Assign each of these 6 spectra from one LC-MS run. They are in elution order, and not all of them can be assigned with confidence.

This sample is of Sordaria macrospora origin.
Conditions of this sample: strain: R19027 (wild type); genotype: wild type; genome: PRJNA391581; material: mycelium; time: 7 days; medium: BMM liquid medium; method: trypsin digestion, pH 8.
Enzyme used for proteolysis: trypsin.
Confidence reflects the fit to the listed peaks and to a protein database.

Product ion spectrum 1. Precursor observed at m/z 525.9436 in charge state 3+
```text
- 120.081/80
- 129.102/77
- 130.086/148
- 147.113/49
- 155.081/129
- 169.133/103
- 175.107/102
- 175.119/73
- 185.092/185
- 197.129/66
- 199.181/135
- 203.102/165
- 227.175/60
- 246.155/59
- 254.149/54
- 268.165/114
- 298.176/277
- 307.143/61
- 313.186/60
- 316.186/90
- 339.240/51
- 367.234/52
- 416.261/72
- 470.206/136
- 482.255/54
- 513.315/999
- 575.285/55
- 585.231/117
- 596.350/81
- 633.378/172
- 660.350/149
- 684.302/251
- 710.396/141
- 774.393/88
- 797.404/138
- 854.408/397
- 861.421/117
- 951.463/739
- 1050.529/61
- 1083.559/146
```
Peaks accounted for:
ion	m/z
y1	175.119
y2	246.155
y4	416.261
y5	513.315
y6	660.350
y7	774.393
y8	861.421
b2	203.102
b3	316.186
y6-CH4SO	596.350
y7-CH4SO	710.396
y11-CH4SO	1083.559
b2-H2O	185.092
b3-H2O	298.176
a2	175.107
internal LI-CO	199.181
internal LI	227.175
internal PVA	268.165
Likeliest peptide: TTLIANTSNM[Oxidation]PVAAR
Probability: 0.99
Mods: oxidation on M10; Formula: C65H114N20O23S; Backbone bonds with an ion: 9 of 14
Further peaks fit a co-eluting peptide: VPGIVDYC[Carbamidomethyl]K (2+), giving y1 147.113, b2 197.129, b3 254.149, y2 307.143, b4 367.234, y3 470.206, y4 585.231, y5 684.302, y7 854.408, y8 951.463

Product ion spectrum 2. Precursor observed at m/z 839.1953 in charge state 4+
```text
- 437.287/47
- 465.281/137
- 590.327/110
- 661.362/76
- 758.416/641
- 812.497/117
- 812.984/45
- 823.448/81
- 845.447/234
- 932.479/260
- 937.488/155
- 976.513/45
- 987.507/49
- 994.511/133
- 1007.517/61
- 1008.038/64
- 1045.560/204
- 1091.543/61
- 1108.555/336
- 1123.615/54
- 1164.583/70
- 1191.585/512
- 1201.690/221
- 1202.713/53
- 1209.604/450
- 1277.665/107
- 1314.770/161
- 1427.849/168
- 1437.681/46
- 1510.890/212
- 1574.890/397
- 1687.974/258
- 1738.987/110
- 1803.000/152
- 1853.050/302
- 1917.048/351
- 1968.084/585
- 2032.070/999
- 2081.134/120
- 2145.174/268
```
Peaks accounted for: nothing assigned
Likeliest peptide: no confident match

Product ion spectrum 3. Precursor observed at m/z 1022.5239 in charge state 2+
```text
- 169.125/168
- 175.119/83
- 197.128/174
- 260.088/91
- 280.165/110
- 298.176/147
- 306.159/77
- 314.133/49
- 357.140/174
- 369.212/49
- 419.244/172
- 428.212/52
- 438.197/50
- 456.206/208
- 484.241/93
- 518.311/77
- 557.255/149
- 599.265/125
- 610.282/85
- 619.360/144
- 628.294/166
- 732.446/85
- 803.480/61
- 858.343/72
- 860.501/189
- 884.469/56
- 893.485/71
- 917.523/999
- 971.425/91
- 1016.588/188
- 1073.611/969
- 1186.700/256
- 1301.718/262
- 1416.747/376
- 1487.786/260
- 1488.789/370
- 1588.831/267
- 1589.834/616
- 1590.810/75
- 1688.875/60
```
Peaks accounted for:
ion	m/z
y1	175.119
y2	306.159
y3	419.244
y4	518.311
y5	619.360
y6	732.446
y7	803.480
y8	860.501
y9	917.523
y10	1016.588
y11	1073.611
y12	1186.700
y13	1301.718
y14	1416.747
y15	1487.786
y16	1588.831
b3	260.088
b4	357.140
b5	456.206
b6	557.255
b7	628.294
b9	858.343
b10	971.425
y18-NH3 2+	884.469
b5-H2O	438.197
b7-H2O	610.282
a5	428.212
internal PV	197.128
internal PVT-H2O	280.165
internal PVT	298.176
internal PVTA	369.212
internal PVTAD	484.241
internal PVTADD	599.265
y15 isotope	1488.789
Likeliest peptide: SGDPVTADDLGVGGALTVLMR
Probability: 0.99
Mods: none; Formula: C86H146N24O31S; Backbone bonds with an ion: 18 of 20

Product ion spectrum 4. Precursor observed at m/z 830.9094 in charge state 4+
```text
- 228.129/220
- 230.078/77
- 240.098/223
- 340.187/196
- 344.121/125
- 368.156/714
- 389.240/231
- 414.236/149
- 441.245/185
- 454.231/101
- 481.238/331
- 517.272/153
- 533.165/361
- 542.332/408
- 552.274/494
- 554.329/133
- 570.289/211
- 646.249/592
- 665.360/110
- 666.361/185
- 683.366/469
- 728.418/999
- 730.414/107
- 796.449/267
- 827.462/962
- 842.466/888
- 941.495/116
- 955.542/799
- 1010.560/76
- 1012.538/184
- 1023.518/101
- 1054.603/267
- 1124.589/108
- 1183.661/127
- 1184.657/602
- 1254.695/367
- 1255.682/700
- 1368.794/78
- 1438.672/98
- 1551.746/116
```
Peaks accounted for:
ion	m/z
y5	542.332
y7	730.414
y8	827.462
y8 2+	414.236
y9	941.495
y10	1012.538
b4	533.165
b5	646.249
b27 2+	1438.672
internal DNN	344.121
Likeliest peptide: [Acetyl]-M[Oxidation]DNNIPVTGLDDLTAHMDALIANPSTPLNAK
Probability: 0.90
Mods: acetylation on the N-terminus and oxidation on M1; Formula: C141H230N38O50S2; Backbone bonds with an ion: 8 of 30
Further peaks fit a co-eluting peptide: EQQLALINVNLAEVLNPEIIEK (3+), giving y3 389.240, b5 570.289, y6 728.418, b7 796.449, y7 842.466, y8 955.542, y10 1183.661, y11 1254.695

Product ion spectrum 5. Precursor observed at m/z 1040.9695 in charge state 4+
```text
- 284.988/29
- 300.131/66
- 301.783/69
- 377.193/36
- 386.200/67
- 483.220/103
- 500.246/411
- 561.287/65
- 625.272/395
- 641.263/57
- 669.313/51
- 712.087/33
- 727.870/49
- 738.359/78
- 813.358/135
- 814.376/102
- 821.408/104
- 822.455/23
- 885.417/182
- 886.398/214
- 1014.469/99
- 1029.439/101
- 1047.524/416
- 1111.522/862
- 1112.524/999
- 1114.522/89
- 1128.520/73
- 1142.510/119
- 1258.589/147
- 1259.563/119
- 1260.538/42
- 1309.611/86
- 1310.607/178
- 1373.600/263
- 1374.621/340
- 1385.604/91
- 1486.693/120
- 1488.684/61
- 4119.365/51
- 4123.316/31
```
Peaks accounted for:
ion	m/z
y3	377.193
y5	625.272
y6	738.359
y7	885.417
y8	1014.469
y9	1111.522
y10	1258.589
y11	1373.600
y12	1486.693
b4	386.200
b5	500.246
b8	813.358
b10	1029.439
b11	1142.510
b13	1385.604
y9-CH4SO	1047.524
y11-CH4SO	1309.611
y14-NH3 2+	814.376
b5-NH3	483.220
a11	1114.522
y9 isotope	1112.524
Likeliest peptide: SLGQNPSESELQDM[Oxidation]INEVDADNNGTIDFPEFLTM[Oxidation]MAR
Probability: 0.85
Mods: oxidation on M14 and oxidation on M34; Formula: C173H270N46O67S3; Backbone bonds with an ion: 15 of 36

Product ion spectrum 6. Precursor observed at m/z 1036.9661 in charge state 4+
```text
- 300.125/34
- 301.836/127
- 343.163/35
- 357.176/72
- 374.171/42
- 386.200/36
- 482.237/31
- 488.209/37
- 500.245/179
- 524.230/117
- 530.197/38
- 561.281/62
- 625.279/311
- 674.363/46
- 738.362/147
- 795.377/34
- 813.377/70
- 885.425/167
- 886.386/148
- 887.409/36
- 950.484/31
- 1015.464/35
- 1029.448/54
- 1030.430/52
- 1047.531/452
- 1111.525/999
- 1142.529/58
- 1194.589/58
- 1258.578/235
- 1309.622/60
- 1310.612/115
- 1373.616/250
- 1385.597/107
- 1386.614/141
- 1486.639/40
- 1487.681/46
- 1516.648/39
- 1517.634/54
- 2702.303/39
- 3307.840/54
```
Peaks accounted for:
ion	m/z
y4	524.230
y5	625.279
y6	738.362
y7	885.425
y9	1111.525
y10	1258.578
y11	1373.616
b4	386.200
b5	500.245
b8	813.377
b10	1029.448
b11	1142.529
b13	1385.597
b14	1516.648
y5-CH4SO	561.281
y6-CH4SO	674.363
y9-CH4SO	1047.531
y10-CH4SO	1194.589
y11-CH4SO	1309.622
b5-H2O	482.237
internal NEV	343.163
internal LQD	357.176
internal FPE	374.171
Likeliest peptide: SLGQNPSESELQDMINEVDADNNGTIDFPEFLTMM[Oxidation]AR
Probability: 0.45
Other possibilities: SLGQNPSESELQDMINEVDADNNGTIDFPEFLTM[Oxidation]MAR (0.40)
The doubt is over which residue is modified.